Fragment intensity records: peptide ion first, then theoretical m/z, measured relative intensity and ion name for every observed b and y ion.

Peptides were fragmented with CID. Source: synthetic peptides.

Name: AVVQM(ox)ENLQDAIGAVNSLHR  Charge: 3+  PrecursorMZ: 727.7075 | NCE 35
270.181,0.04 [b3]
398.240,0.04 [b4]
427.236,0.04 [y8 2+]
483.778,0.04 [y9 2+]
512.294,0.04 [y4]
519.296,0.04 [y10 2+]
545.275,0.06 [b5]
576.810,0.04 [y11 2+]
626.337,0.16 [y5]
640.839,0.08 [y12 2+]
674.318,0.06 [b6]
697.381,0.14 [y13 2+]
754.402,0.20 [y14 2+]
788.361,0.02 [b7]
796.442,0.02 [y7]
818.924,0.47 [y15 2+]
853.464,0.14 [y8]
892.441,1.00 [y16 2+]
901.445,0.04 [b8]
956.471,0.55 [y17 2+]
966.548,0.04 [y9]
1006.005,0.37 [y18 2+]
1037.585,0.02 [y10]
1215.567,0.02 [b11]

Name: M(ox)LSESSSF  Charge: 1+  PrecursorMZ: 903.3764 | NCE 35
261.127,0.20 [b2]
340.150,0.05 [y3]
348.159,0.22 [b3]
427.182,0.14 [y4]
477.201,0.95 [b4]
556.225,0.47 [y5]
564.233,1.00 [b5]
643.257,0.90 [y6]
651.265,0.64 [b6]
738.297,0.97 [b7]
756.341,0.10 [y7]

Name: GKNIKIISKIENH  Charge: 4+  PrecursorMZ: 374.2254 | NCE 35
156.077,0.27 [y1]
186.124,0.16 [b2]
200.085,0.07 [y3 2+]
243.129,0.02 [y6 3+]
256.627,0.33 [y4 2+]
270.120,0.12 [y2]
271.176,0.09 [b5 2+]
300.167,0.07 [b3]
318.519,0.42 [y8 3+]
320.674,0.09 [y5 2+]
327.719,0.20 [b6 2+]
328.218,0.10 [b9 3+]
361.217,0.23 [y9 3+]
364.190,0.31 [y6 2+]
365.913,0.45 [b10 3+]
384.261,0.08 [b7 2+]
399.162,0.36 [y3]
408.927,0.04 [b11 3+]
413.251,0.32 [b4]
420.732,0.93 [y7 2+]
427.777,0.06 [b8 2+]
436.926,0.63 [y11 3+]
446.942,0.11 [b12 3+]
477.274,1.00 [y8 2+]
479.624,0.05 [y12 3+]
491.824,0.36 [b9 2+]
512.246,0.24 [y4]
541.346,0.29 [b5]
548.366,0.02 [b10 2+]
612.887,0.02 [b11 2+]
640.341,0.04 [y5]
654.430,0.04 [b6]
727.373,0.16 [y6]
767.514,0.03 [b7]
840.457,0.01 [y7]
854.546,0.02 [b8]

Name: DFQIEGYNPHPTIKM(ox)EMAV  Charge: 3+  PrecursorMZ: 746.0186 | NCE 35
263.103,0.04 [b2]
391.161,0.16 [b3]
504.245,0.12 [b4]
518.264,0.02 [y9 2+]
586.794,0.08 [y10 2+]
596.242,0.01 [y5]
601.267,0.01 [b10 2+]
633.288,0.16 [b5]
635.320,0.23 [y11 2+]
649.794,0.02 [b11 2+]
690.309,0.07 [b6]
692.342,0.27 [y12 2+]
700.318,0.03 [b12 2+]
724.337,0.08 [y6]
773.873,0.17 [y13 2+]
802.384,0.83 [y14 2+]
820.907,0.01 [b14 2+]
837.421,0.02 [y7]
853.373,0.09 [b7]
866.905,1.00 [y15 2+]
923.447,0.74 [y16 2+]
938.469,0.03 [y8]
967.416,0.05 [b8]
987.477,0.14 [y17 2+]
1035.521,0.03 [y9]
1059.985,0.02 [b18 2+]
1061.011,0.05 [y18 2+]